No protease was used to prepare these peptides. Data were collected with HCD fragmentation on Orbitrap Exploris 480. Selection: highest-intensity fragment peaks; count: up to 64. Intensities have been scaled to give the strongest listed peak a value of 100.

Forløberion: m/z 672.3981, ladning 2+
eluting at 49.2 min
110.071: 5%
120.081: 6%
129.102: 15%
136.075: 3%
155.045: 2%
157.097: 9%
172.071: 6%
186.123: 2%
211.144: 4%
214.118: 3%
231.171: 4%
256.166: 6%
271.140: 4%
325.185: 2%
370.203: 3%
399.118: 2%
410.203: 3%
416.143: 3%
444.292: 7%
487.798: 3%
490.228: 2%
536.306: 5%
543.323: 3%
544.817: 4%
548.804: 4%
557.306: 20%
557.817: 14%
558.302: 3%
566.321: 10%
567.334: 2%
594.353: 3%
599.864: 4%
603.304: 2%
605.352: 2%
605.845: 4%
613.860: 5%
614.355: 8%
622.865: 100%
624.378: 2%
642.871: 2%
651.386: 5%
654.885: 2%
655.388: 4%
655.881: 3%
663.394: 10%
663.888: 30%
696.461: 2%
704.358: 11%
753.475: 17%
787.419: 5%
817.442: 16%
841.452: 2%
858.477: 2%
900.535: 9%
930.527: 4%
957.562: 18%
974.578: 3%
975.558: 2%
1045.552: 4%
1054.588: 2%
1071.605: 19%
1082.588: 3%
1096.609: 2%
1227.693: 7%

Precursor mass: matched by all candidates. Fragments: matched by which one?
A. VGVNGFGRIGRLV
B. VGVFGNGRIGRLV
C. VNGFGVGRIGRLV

Result: A, VGVNGFGRIGRLV.

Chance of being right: 99%
Fragment assignments: {"immonium F": 120.08, "a2": 129.10, "b2": 157.10, "internal VN-CO": 186.12, "internal VN": 214.12, "y2": 231.17, "b3": 256.17, "internal GVN": 271.14, "b4": 370.20, "b5-NH3": 410.20, "y4": 444.29, "y9++": 487.80, "y10-NH3++": 536.31, "y10++": 544.82, "b11-NH3++": 548.80, "y11++": 594.35, "b12-NH3++": 605.35, "b12++": 613.86, "y12-NH3++": 614.36, "y12++": 622.87, "p-H2O++": 663.39, "p-NH3++": 663.89, "y7-NH3": 753.48, "b8": 787.42, "y8-NH3": 900.54, "y9-NH3": 957.56, "y9": 974.58, "y10-NH3": 1071.61, "b11-NH3": 1096.61, "y12-NH3": 1227.69}
Probable co-eluting peptide: GNEDIITLRAED, charge 2, m/z 673.33; its peaks: b2 172.07, b4 416.14, y4 490.23, y6 704.36, y7 817.44, y8 930.53, y9 1045.55